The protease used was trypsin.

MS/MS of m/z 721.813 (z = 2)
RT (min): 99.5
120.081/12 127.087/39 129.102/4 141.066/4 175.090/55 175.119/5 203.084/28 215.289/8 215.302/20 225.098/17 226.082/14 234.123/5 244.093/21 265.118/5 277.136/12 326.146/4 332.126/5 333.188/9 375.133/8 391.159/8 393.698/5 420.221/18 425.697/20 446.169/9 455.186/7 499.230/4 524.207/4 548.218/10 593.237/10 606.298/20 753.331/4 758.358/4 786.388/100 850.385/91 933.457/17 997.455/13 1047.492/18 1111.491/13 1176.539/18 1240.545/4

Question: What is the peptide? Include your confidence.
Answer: AMENFPM[Oxidation]WSGTR (secure, 99%)

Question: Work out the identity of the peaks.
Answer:
120.081,Imm-F
175.090,a2
175.119,y1
203.084,b2
226.082,EN-H2O internal
244.093,EN internal
332.126,b3
333.188,y3
375.133,MEN internal
391.159,ENF internal
393.698,y7-CH4SO(2+)
420.221,y4
425.697,y7(2+)
446.169,b4
499.230,y8(2+)
593.237,b5
606.298,y5
753.331,y6
786.388,y7-CH4SO
850.385,y7
933.457,y8-CH4SO
997.455,y8
1047.492,y9-CH4SO
1111.491,y9
1176.539,y10-CH4SO
1240.545,y10